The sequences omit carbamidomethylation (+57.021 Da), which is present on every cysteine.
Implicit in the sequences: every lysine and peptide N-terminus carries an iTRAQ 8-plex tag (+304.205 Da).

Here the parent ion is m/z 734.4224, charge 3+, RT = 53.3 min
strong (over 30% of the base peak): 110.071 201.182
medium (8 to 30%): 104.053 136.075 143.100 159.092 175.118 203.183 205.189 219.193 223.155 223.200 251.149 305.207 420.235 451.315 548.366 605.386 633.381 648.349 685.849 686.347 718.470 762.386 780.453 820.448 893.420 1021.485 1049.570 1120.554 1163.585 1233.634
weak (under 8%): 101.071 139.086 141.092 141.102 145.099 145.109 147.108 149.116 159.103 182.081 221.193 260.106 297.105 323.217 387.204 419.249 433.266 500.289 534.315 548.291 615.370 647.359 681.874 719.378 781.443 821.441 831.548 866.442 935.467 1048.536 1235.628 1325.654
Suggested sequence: NEVDMQVLHLLGPK
Match confidence: confident
PTMs: only the fixed ones
Chemical formula: C84[13C]14H165N25[15N]2O27S
Calculated monoisotopic mass: 2200.2499 Da
Explained intensity: 51%
Backbone bonds with an ion: 13 of 13
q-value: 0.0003
Precursor neutral mass: 2200.245 Da
Order taken from the database: none
Identified fragments: 101.071 (Imm-Q), 104.053 (Imm-M), 110.071 (Imm-H), 223.155 (int(LH-CO)), 251.149 (int(LH)), 260.106 (int(MQ)), 305.207 (tag ion), 419.249 (b1), 451.315 (y1), 548.291 (b2), 548.366 (y2), 605.386 (y3), 647.359 (b3), 685.849 (b9²⁺), 686.347 (b9²⁺ 13C), 718.470 (y4), 762.386 (b4), 831.548 (y5), 893.420 (b5), 1021.485 (b6), 1120.554 (b7), 1233.634 (b8)

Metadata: Digestion: trypsin. MS used: Q Exactive.